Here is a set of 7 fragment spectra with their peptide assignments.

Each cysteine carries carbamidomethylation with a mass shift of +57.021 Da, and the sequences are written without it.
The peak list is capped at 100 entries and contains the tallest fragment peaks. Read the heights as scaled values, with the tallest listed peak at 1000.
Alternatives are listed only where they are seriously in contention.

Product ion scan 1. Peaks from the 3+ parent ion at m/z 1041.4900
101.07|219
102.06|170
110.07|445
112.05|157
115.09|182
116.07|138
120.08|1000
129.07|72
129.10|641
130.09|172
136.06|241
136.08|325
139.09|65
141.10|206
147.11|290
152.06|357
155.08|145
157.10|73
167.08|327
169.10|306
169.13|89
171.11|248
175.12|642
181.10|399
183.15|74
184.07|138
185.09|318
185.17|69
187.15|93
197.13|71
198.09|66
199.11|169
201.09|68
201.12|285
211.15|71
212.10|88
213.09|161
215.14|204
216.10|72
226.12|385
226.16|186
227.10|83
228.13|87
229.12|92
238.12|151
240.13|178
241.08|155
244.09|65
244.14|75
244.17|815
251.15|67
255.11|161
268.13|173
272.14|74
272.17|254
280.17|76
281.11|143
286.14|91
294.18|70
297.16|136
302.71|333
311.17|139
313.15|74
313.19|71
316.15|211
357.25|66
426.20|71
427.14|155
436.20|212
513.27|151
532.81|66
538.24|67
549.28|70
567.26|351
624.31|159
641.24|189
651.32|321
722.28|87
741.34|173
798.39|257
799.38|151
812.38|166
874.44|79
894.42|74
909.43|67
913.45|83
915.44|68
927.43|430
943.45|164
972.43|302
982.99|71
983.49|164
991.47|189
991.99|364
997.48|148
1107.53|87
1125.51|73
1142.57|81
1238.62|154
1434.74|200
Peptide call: HSANAGLFEPTLPSTSTSNLDQIQAES[+79.9663]PK picked at isotope +2
ID confidence: 85%
Modified residues: phosphorylation on S27; Matched intensity: 32%; Backbone bonds with an ion: 7 of 28; Protein's organism: Neurospora crassa
Annotated peaks:
101.07: immonium Q
102.06: immonium E
110.07: immonium H
120.08: immonium F
129.10: y1-H2O
130.09: y1-NH3
147.11: y1
157.10: y3-H3PO4++
226.16: y2-H2O
244.17: y2
268.13: internal PST-H2O
286.14: internal PST
313.19: y3-H3PO4
513.27: y5-H3PO4
538.24: b6
651.32: b7
722.28: y6-NH3
798.39: b8
909.43: b9-H2O
927.43: b9
1107.53: b11-H2O
1238.62: b12

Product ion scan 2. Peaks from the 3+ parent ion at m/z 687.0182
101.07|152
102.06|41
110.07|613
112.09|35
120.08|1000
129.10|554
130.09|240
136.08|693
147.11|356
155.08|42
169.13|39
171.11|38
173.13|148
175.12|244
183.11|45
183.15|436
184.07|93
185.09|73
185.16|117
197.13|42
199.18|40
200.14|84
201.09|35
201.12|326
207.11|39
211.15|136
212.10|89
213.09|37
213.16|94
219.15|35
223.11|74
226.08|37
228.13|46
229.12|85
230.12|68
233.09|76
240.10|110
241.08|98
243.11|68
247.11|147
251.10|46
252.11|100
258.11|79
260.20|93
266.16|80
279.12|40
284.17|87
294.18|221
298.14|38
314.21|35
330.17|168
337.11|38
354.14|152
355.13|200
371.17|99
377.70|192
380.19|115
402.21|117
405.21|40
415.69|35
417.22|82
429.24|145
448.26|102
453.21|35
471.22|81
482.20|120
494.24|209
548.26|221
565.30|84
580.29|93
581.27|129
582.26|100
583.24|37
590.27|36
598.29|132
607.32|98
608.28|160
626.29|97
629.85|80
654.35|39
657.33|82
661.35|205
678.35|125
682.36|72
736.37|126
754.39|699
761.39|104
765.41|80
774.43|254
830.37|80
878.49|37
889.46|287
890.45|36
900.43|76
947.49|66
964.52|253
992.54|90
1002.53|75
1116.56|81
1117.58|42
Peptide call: QNQQVYSFVPIPGSTQHK picked at isotope +1
ID confidence: 90%
Modified residues: none; Matched intensity: 55%; Backbone bonds with an ion: 8 of 17; Protein's organism: Neurospora crassa
Annotated peaks:
101.07: a1
110.07: immonium H
120.08: immonium F
129.10: y1-H2O
130.09: y1-NH3
136.08: immonium Y
147.11: y1
155.08: internal PG
169.13: internal VP-CO
183.15: internal PI-CO
197.13: internal VP
200.14: internal QV-CO
211.15: internal PI
212.10: internal TQ-H2O
223.11: internal YS-CO
226.08: b2-NH3
228.13: internal QV
230.12: internal TQ
233.09: internal YS-H2O
243.11: b2
251.10: internal YS
266.16: y2-H2O
284.17: y2
354.14: b3-NH3
371.17: b3
377.70: y7++
471.22: internal PGSTQ
482.20: b4-NH3
580.29: b5-H2O
581.27: b5-NH3
598.29: b5
608.28: internal PGSTQH
657.33: y6
736.37: y7-H2O
754.39: y7
830.37: b7-H2O
947.49: y9-NH3
964.52: y9

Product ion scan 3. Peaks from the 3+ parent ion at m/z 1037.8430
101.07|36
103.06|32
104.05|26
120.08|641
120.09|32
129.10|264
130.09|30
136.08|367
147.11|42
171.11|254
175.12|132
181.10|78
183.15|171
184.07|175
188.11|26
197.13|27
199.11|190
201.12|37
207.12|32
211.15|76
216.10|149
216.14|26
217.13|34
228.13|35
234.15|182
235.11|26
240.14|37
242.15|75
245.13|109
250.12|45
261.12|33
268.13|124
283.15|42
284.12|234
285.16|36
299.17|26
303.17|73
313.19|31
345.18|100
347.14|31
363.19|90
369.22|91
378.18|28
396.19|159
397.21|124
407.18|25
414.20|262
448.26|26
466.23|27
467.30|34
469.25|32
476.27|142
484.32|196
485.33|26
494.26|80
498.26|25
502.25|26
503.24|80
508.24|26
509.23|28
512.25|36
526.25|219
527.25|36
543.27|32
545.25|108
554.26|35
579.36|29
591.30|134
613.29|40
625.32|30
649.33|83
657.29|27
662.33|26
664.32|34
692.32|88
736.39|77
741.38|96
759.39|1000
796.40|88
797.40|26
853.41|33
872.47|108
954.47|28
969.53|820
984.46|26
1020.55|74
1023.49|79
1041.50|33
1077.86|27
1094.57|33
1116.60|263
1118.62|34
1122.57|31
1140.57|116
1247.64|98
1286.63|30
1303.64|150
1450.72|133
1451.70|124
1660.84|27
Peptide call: KQSASFFGTSVYFPTSQMFPLPADLESK picked at isotope +1
ID confidence: 98%
Modified residues: none; Matched intensity: 74%; Backbone bonds with an ion: 20 of 27; Protein's organism: Neurospora crassa
Annotated peaks:
101.07: immonium Q
104.05: immonium M
120.08: b2-H2O++
129.10: y1-H2O
130.09: y1-NH3
136.08: immonium Y
147.11: y1
171.11: internal PT-CO
181.10: internal PT-H2O
183.15: internal PL-CO
199.11: internal PT
207.12: internal SF-CO
211.15: internal PL
216.10: internal QS
216.14: y2-H2O
217.13: internal FP-CO
234.15: y2
235.11: internal SF
240.14: b2-NH3
245.13: internal FP
284.12: internal PAD
345.18: y3-H2O
347.14: internal SQM
363.19: y3
397.21: internal LPAD
407.18: internal QMF
414.20: internal PTSQ
476.27: y4
494.26: internal PLPAD
502.25: b5
512.25: b10-H2O++
526.25: internal PADLE
591.30: y5
613.29: internal PADLES
649.33: b6
662.33: y6
741.38: y7-H2O
759.39: y7
796.40: b7
853.41: b8
872.47: y8
954.47: b9
969.53: y9
1023.49: b10-H2O
1041.50: b10
1116.60: y10
1122.57: b11-H2O
1140.57: b11
1247.64: y11
1303.64: b12
1450.72: b13
1660.84: y15

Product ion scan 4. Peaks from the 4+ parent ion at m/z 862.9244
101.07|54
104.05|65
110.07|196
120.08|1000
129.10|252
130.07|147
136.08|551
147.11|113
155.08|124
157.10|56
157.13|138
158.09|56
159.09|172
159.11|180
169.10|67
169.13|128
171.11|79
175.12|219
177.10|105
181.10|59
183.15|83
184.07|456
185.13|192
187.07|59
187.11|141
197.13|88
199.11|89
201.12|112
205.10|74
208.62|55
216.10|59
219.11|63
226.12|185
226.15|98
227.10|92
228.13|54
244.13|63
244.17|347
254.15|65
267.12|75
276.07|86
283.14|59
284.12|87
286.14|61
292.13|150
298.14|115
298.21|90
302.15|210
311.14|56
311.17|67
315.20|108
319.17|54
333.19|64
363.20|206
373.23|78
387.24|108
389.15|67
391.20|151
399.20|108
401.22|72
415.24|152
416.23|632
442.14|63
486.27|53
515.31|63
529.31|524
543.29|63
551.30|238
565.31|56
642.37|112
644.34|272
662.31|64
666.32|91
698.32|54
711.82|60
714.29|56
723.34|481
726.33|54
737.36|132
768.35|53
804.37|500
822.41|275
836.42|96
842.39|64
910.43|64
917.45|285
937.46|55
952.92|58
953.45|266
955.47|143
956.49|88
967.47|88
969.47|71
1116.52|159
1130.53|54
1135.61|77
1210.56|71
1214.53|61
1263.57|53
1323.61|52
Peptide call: VPGFIAGVTNPTFEHHPEWWDILCDLPSGR picked at isotope +1
ID confidence: 85%
Alternative assignments: VPGFIAGVTN[+0.9840]PTFEHHPEWWDILCDLPSGR (5%)
The 1 Da shift has two readings: isotope or deamidation.
Modified residues: only the fixed ones; Matched intensity: 39%; Backbone bonds with an ion: 12 of 29; Protein's organism: Neurospora crassa
Annotated peaks (top candidate):
110.07: immonium H
120.08: immonium F
158.09: y1-NH3
159.09: immonium W
169.13: a2
175.12: y1
197.13: b2
208.62: y4++
226.15: a3
228.13: internal AGV
254.15: b3
302.15: y3-NH3
319.17: y3
373.23: a4
389.15: internal LCD
399.20: y4-NH3
401.22: b4
415.24: internal PGFI
416.23: y4
486.27: internal PGFIA
529.31: y5
543.29: internal PGFIAG
642.37: b7
644.34: y6
666.32: y11++
714.29: internal PEWWD
804.37: y7
917.45: y8

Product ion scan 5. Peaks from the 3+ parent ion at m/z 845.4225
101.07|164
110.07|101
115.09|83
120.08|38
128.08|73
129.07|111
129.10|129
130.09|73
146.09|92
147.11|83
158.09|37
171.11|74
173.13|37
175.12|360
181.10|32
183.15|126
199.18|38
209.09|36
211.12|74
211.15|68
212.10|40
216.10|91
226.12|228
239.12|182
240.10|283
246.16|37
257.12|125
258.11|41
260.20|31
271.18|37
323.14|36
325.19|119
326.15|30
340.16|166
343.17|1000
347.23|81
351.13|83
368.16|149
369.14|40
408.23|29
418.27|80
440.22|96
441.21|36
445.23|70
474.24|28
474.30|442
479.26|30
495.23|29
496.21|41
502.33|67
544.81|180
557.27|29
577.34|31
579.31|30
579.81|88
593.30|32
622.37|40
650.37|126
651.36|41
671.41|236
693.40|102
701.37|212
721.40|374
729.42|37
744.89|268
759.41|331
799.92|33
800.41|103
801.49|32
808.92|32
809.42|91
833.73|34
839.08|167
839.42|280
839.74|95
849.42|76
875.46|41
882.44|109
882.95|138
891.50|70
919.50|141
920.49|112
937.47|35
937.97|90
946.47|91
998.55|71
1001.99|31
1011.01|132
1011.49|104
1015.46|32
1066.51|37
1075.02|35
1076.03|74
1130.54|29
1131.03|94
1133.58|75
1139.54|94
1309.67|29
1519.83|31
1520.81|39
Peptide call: QQQQEQFQSPTDRTELDVSIR picked at isotope +1
ID confidence: 85%
Alternative assignments: QQQ[+0.9840]QEQFQSPTDRTELDVSIR (10%)
The 1 Da shift has two readings: isotope or deamidation.
Modified residues: none; Matched intensity: 39%; Backbone bonds with an ion: 11 of 20; Protein's organism: Neurospora crassa
Annotated peaks (top candidate):
101.07: a1
120.08: immonium F
158.09: y1-NH3
175.12: y1
239.12: b2-H2O
240.10: b2-NH3
257.12: b2
368.16: b3-NH3
474.30: y4
495.23: b4-H2O
496.21: b4-NH3
544.81: y9++
593.30: y10-H2O++
701.37: y12++
744.89: y13++
799.92: y14-H2O++
800.41: y14-NH3++
808.92: y14++
809.42: y14++ isotope
839.08: precursor-H2O+++
839.42: precursor-NH3+++
882.44: y15++
882.95: y15++ isotope
937.47: y16-H2O++
937.97: y16-NH3++
946.47: y16++
1001.99: y17-H2O++
1011.01: y17++
1066.51: y18-NH3++
1075.02: y18++
1130.54: y19-NH3++
1131.03: y19-NH3++ isotope

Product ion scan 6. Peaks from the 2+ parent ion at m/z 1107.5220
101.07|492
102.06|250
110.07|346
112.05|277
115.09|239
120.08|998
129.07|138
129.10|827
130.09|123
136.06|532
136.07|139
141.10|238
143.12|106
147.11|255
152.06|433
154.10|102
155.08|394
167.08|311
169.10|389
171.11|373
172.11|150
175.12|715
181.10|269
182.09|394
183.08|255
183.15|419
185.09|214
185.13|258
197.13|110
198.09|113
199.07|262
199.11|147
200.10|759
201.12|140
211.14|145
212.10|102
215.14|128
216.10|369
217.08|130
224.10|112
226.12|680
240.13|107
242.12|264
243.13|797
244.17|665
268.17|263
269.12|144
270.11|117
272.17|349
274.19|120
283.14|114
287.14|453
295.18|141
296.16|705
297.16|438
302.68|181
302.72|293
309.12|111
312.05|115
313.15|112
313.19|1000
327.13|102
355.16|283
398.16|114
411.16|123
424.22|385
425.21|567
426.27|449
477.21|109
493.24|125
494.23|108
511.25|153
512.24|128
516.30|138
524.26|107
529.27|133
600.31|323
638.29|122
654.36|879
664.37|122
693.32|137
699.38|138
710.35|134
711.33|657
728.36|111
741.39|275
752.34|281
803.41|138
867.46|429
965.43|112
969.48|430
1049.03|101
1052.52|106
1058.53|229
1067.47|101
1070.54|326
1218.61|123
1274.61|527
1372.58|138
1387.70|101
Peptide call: QALESQALGFTGGNSPMLS[+79.9663]PK picked at isotope +1
ID confidence: 99%
Modified residues: phosphorylation on S19; Matched intensity: 59%; Backbone bonds with an ion: 11 of 20; Protein's organism: Neurospora crassa
Annotated peaks:
101.07: a1
102.06: immonium E
120.08: immonium F
129.10: y1-H2O
130.09: y1-NH3
143.12: internal LG-CO
147.11: y1
167.08: internal SP-H2O
171.11: internal LG
172.11: a2
182.09: b2-H2O
183.08: b2-NH3
185.09: internal SP
185.13: internal AL
198.09: internal SQ-H2O
199.07: internal ES-H2O
200.10: b2
215.14: internal LE-CO
216.10: internal SQ
217.08: internal ES
243.13: internal LE
244.17: y2
269.12: internal SQA-H2O
287.14: internal SQA
295.18: b3-H2O
296.16: b3-NH3
313.19: b3
411.16: y3
424.22: b4-H2O
425.21: b4-NH3
426.27: y4-H3PO4
511.25: b5-H2O
512.24: b5-NH3
524.26: y4
529.27: b5
654.36: y6-H3PO4
710.35: b7-H2O
711.33: b7-NH3
728.36: b7
741.39: y7-H3PO4
752.34: y6
969.48: y10-H3PO4
1067.47: y10
1070.54: y11-H3PO4
1274.61: y13-H3PO4
1372.58: y13
1387.70: y14-H3PO4

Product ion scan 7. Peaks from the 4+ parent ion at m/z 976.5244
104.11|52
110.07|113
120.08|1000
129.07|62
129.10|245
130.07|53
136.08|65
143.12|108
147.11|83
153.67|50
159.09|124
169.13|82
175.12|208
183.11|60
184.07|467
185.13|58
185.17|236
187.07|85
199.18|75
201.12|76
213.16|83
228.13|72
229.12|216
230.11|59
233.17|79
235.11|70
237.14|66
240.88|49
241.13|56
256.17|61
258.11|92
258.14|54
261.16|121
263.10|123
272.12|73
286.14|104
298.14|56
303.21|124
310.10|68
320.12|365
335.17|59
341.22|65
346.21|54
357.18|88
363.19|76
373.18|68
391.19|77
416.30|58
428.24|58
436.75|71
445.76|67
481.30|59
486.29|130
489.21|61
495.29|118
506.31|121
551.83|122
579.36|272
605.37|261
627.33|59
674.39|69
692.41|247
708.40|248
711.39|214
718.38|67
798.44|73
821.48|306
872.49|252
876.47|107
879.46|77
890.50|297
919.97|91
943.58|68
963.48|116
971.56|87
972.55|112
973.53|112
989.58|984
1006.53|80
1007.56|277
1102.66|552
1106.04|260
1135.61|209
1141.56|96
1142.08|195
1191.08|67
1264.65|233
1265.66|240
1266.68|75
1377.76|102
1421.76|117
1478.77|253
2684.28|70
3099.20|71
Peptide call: LVGVHVSPTVIFDGVVAGEVSSSWTLEQWLEYLRK picked at isotope +2
ID confidence: 99%
Modified residues: none; Matched intensity: 72%; Backbone bonds with an ion: 25 of 34; Protein's organism: Neurospora crassa
Annotated peaks:
110.07: immonium H
120.08: immonium F
129.10: y1-H2O
136.08: immonium Y
147.11: y1
159.09: immonium W
185.17: a2
187.07: internal GE
213.16: b2
228.13: internal VAG
229.12: internal EV
256.17: internal VGV
263.10: internal FD
272.12: internal DGV
303.21: y2
320.12: internal FDG
357.18: internal VAGE
416.30: y3
436.75: b9-H2O++
445.76: b9++
486.29: b10-H2O++
495.29: b10++
506.31: b5
551.83: b11++
579.36: y4
605.37: b6
674.39: b7-H2O
692.41: b7
708.40: y5
711.39: b14++
821.48: y6
872.49: b9-H2O
876.47: y13++
890.50: b9
919.97: y14++
963.48: y15++
971.56: b10-H2O
989.58: b10
1007.56: y7
1102.66: b11
1106.04: y18++
1135.61: y8
1141.56: y19++
1191.08: y20++
1264.65: y9
1265.66: y9 isotope
1377.76: y10
1421.76: b14
1478.77: y11

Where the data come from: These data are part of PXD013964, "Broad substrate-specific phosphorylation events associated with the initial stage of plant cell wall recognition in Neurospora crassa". This sample is of Neurospora crassa origin. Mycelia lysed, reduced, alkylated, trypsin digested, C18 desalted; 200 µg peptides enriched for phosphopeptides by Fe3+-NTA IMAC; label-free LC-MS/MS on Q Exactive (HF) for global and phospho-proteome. The enzyme used for digestion was trypsin.